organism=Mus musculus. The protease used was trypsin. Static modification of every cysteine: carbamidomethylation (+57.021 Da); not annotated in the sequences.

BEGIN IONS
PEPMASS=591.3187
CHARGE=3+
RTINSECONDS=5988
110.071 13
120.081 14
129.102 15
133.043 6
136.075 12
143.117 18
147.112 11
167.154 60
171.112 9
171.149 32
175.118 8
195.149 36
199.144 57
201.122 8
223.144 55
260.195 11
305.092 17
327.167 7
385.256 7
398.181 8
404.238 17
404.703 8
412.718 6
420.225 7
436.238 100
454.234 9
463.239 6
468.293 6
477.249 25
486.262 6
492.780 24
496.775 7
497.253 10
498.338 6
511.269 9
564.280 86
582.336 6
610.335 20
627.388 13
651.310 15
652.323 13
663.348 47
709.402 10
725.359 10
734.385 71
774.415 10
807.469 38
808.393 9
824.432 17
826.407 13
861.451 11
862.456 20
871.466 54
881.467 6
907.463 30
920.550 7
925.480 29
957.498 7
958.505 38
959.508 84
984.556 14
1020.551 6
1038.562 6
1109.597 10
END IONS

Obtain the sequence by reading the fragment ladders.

With m/z 591.3187 and charge 3+, the precursor has a neutral mass of 1770.934 Da.

y ions in order from the C-terminus, measured from water plus a proton (19.018):
y1 147.112: +128.094 = K
y2 260.195: +113.083 = L/I
y3 420.225: +160.030 = C(+57.02)
y4 477.249: +57.024 = G
y5 564.280: +87.031 = S
y6 663.348: +99.068 = V
y7 734.385: +71.037 = A
Whole peptide (MH+) minus the last y ion: 1037.56 = a gap, not read here

b series, read from the N-terminus, beginning at a proton (1.007):
b ion 497.253: +496.246 = a gap, not read here
b ion 610.335: +113.082 = L/I
b ion 709.402: +99.067 = V
b ion 824.432: +115.030 = D
b ion 925.480: +101.048 = T
b ion 1038.562: +113.082 = L/I
b ion 1109.597: +71.035 = A

Together the steps give (496.246 Da)LVDTLAVSGCLK, with each open stretch written as its mass. Mass does not tell L from I, so L stands for either.

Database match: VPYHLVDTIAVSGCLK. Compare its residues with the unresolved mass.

496.246 Da is VPYH, whose residues add up to 496.243.
Its calculated mass is 1770.934 Da, and the precursor gives 1770.934.

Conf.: firm
Fragment ions: y5 = 564.280, y7 = 734.385, y6 = 663.348, b8-H2O = 907.463, b8 = 925.480, y4 = 477.249, b5 = 610.335, b7 = 824.432, int. SGC = 305.092, y1-H2O = 129.102, imm(H) = 110.071, imm(Y) = 136.075, y1 = 147.112, y2 = 260.195, b10 = 1109.597, b6 = 709.402, int. PYHLVD = 725.359, b4 = 497.253, int. PYHL = 511.269, b8-H2O^2+ = 454.234, int. PYH = 398.181, y3 = 420.225, b8^2+ = 463.239, b9-H2O = 1020.551, b9 = 1038.562, a5 = 582.336, imm(C(cam)) = 133.043, b7^2+ = 412.718
Likely also present: VVLPM(ox)ELPIR [z=2] - y1 = 175.118, b2 = 199.144, y3 = 385.256, y4 = 498.338, y6 = 774.415, y7 = 871.466, y8 = 984.556